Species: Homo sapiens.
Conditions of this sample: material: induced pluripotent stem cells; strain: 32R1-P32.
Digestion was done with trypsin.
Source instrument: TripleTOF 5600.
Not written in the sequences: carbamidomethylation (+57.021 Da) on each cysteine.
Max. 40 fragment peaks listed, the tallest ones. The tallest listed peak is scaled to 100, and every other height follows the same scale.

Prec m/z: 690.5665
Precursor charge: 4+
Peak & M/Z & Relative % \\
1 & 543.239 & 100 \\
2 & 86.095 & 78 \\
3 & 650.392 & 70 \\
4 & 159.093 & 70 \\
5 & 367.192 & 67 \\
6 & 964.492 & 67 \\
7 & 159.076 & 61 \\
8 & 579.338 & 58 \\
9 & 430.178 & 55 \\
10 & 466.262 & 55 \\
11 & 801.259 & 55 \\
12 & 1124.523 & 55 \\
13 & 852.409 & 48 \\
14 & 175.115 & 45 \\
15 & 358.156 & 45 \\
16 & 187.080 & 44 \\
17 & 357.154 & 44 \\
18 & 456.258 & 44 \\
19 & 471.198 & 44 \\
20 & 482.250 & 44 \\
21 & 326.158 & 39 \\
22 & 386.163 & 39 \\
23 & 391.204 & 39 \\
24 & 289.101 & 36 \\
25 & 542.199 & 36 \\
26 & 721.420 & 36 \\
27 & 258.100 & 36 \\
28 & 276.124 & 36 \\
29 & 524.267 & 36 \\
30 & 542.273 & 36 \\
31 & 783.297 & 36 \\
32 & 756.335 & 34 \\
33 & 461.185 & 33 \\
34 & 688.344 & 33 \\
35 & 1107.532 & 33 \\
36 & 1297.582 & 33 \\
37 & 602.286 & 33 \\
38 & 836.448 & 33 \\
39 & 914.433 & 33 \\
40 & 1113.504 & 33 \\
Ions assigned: 367.192 (y3); 466.262 (y4); 579.338 (y5); 650.392 (y6); 721.420 (y7); 836.448 (y8); 964.492 (y9); 1124.523 (y10); 357.154 (b3); 471.198 (b4); 1107.532 (y10-NH3); 386.163 (internal QDAA); 86.095 (imm L/I); 159.093 (imm W)
Putative peptide: (ac)-AGWNAYIDNLMADGTCQDAAIVGYK, 0.90
PTMs: acetylation on the N-terminus | Formula: C120H179N31O40S2 | Error: +0.1 ppm | Share of listed intensity explained: 40% | Backbone bonds with an ion: 10 of 24 | Protein match: Profilin-1 (PFN1, P07737) | Protein positions: 2-26 | Organism: Homo sapiens | Residues whose order the peaks leave open: A1-W3, A5-T15, G23-K25